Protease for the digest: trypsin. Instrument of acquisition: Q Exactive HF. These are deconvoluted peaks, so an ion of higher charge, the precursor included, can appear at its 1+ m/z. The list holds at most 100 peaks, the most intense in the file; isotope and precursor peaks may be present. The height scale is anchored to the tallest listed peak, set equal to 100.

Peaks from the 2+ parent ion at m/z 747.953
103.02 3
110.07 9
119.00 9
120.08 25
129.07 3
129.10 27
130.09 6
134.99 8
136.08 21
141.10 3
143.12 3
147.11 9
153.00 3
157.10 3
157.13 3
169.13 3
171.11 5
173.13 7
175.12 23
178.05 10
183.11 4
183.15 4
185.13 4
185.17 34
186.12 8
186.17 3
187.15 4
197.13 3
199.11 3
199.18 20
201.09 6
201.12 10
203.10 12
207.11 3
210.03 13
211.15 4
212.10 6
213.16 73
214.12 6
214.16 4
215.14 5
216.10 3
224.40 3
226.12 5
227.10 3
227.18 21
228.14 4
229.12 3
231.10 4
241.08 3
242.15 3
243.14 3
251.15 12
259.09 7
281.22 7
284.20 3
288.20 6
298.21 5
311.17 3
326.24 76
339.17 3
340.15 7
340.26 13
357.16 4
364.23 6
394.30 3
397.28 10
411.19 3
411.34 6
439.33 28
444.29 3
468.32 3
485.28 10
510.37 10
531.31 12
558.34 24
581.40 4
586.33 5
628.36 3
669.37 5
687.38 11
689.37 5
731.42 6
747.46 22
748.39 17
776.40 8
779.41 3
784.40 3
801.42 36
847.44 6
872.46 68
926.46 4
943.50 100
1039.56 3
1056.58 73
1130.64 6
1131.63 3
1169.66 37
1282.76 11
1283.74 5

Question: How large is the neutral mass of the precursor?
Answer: Computed: 1493.891 Da. Method: (m/z − 1.00728) × 2.

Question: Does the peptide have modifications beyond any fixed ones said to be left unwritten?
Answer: No modification to report.

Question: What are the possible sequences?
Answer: IVIILAANEGGGVLR
P(correct): 99%

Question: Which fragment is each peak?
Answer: internal GV-CO at 129.10 | internal GV at 157.10 | internal LA-CO at 157.13 | y1 at 175.12 | internal LA at 185.13 | a2 at 185.17 | a2 isotope at 186.17 | internal II-CO at 199.18 | b2 at 213.16 | internal GGV at 214.12 | b2 isotope at 214.16 | internal II at 227.18 | y2 at 288.20 | internal ILA at 298.21 | b3 at 326.24 | internal IIL at 340.26 | b4 at 439.33 | y4 at 444.29 | y6 at 558.34 | y7-H2O at 669.37 | y7 at 687.38 | y8-NH3 at 784.40 | y8 at 801.42 | y9 at 872.46 | y10-NH3 at 926.46 | y10 at 943.50 | y11-NH3 at 1039.56 | y11 at 1056.58 | y12 at 1169.66 | y13 at 1282.76

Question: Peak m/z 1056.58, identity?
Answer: The peak at m/z 1056.58 comes from y11, that is, the last 11 residues (LAANEGGGVLR), charge 1+.

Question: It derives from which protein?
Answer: Probable alpha-1,6-mannosyltransferase MNN10 (MNN10, P50108, Saccharomyces cerevisiae), residues 122 to 136.